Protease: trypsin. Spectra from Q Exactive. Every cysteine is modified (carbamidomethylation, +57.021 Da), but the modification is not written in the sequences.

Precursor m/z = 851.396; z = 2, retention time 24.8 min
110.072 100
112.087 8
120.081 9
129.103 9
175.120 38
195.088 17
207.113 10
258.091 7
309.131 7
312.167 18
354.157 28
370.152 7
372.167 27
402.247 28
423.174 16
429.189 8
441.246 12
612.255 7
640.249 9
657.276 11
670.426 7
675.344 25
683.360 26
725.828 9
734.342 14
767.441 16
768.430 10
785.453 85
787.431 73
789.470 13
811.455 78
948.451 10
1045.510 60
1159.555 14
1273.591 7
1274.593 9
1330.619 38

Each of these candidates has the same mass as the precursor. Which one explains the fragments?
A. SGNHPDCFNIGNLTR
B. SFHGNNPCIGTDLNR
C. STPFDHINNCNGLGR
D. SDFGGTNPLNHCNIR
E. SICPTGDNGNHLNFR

The answer is B. Tally of matched b and y ions: 3 for A, 12 for B, 2 for C, 2 for D and 1 for E.

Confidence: very high
Peak identities:
| m/z | ion |
|---|---|
| 110.072 | immonium H |
| 112.087 | immonium R-NH3 |
| 120.081 | immonium F |
| 175.120 | y1 |
| 195.088 | int HG |
| 207.113 | a2 |
| 258.091 | int PC |
| 309.131 | int HGN |
| 354.157 | b3-H2O |
| 372.167 | b3 |
| 402.247 | y3 |
| 423.174 | int HGNN |
| 429.189 | b4 |
| 640.249 | b6-NH3 |
| 657.276 | b6 |
| 675.344 | y6 |
| 725.828 | y13-NH3(2+) |
| 734.342 | y13(2+) |
| 948.451 | y8 |
| 1045.510 | y9 |
| 1159.555 | y10 |
| 1273.591 | y11 |
| 1274.593 | y11 M+1 |
| 1330.619 | y12 |